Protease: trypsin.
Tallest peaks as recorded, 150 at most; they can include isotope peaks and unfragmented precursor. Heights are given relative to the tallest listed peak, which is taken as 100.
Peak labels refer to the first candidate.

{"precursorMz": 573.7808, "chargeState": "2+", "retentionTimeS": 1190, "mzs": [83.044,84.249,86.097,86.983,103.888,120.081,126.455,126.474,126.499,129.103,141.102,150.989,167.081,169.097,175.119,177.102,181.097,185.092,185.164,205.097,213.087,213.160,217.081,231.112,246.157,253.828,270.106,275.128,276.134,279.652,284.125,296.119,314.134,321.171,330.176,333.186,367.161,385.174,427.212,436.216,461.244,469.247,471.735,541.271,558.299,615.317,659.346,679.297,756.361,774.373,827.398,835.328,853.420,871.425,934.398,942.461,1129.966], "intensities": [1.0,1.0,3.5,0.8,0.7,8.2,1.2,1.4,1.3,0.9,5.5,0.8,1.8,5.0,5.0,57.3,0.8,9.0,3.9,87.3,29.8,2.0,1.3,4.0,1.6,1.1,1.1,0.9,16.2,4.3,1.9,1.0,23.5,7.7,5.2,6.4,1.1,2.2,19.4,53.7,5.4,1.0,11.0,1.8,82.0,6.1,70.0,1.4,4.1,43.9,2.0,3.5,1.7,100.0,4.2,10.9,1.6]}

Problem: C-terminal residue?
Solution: Arginine (R).

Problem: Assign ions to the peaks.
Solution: imm(F) at 120.081; AP-CO internal at 141.102; AP internal at 169.097; y1 at 175.119; a2 at 177.102; PD-CO internal at 185.092; b2 at 205.097; PD internal at 213.087; DT internal at 217.081; y2 at 246.157; b3 at 276.134; y5++ at 279.652; APD internal at 284.125; PDT internal at 314.134; y6-H2O++ at 321.171; y6++ at 330.176; y3 at 333.186; APDT internal at 385.174; y8-H2O++ at 427.212; y8++ at 436.216; y4 at 461.244; y9++ at 471.735; y5-NH3 at 541.271; y5 at 558.299; y6 at 659.346; y7-H2O at 756.361; y7 at 774.373; y8-H2O at 853.420; y8 at 871.425; y9 at 942.461

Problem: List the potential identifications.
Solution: GFAPDTPQSAR
Estimated confidence: 0.99

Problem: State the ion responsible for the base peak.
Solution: That's y8 at m/z 871.425, in other words the last 8 residues (PDTPQSAR), charge 1+.

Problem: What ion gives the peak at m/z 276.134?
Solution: mz=276.134; ion=b3; description=the first 3 residues (GFA), charge 1+

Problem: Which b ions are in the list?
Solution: b2 and b3.